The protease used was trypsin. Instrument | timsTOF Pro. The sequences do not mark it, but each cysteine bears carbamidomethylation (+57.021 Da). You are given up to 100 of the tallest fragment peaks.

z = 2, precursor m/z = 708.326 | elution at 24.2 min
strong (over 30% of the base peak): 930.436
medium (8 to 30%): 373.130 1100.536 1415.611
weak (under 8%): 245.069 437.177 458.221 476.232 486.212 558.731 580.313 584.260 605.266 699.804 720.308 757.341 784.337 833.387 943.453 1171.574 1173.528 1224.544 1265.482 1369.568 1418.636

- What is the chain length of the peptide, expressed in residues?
  Its length is 13 residues.

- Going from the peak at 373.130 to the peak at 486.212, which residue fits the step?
  Gap: 113.082 | Match: leucine or isoleucine (L/I) | Residue mass: 113.084

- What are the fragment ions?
  y4	476.232
y5	605.266
y6	720.308
y7	833.387
y8	930.436
y10	1100.536
y11	1171.574
b4	373.130
b5	486.212
y4-H2O	458.221
prec-NH3^2	699.804

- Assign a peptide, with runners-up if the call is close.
  DEAGIPLDEEAEK - 99%